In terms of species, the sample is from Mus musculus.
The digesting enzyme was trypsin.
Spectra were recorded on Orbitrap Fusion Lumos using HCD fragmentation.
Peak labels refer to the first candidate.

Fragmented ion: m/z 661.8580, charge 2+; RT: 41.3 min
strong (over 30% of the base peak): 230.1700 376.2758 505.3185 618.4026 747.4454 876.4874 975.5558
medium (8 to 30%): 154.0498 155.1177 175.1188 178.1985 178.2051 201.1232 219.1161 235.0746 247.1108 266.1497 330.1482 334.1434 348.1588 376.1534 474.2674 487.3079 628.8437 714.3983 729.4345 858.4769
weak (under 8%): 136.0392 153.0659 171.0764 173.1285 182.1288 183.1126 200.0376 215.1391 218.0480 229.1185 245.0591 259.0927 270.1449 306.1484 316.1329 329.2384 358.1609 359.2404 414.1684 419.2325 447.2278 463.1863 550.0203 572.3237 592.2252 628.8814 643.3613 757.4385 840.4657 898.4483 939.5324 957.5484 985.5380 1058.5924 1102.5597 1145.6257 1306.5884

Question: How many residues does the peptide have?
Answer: Number of residues: 9.

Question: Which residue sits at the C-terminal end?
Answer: The residue is lysine (K).

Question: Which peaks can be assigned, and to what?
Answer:
376.2758,y1
505.3185,y2
618.4026,y3
747.4454,y4
876.4874,y5
975.5558,y6
201.1232,b2
348.1588,b3
447.2278,b4
487.3079,y2-18
729.4345,y4-18
858.4769,y5-18
957.5484,y6-18
1058.5924,y7-64
1145.6257,y8-64
183.1126,b2-18
330.1482,b3-18
173.1285,a2
419.2325,a4
219.1161,internal-M[Oxidation]V-28
229.1185,internal-VE
235.0746,internal-SM[Oxidation]
247.1108,internal-M[Oxidation]V
259.0927,internal-EE
316.1329,internal-SM[Oxidation]V-18
334.1434,internal-SM[Oxidation]V
358.1609,internal-VEE
376.1534,internal-M[Oxidation]VE
463.1863,internal-SM[Oxidation]VE
230.1700,whole tag

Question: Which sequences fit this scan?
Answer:
  ISM[Oxidation]VEELEK[TMT6plex] | 99%

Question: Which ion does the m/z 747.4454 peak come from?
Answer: The signal at m/z 747.4454 is annotated y4: the last 4 residues (ELEK), charge 1+.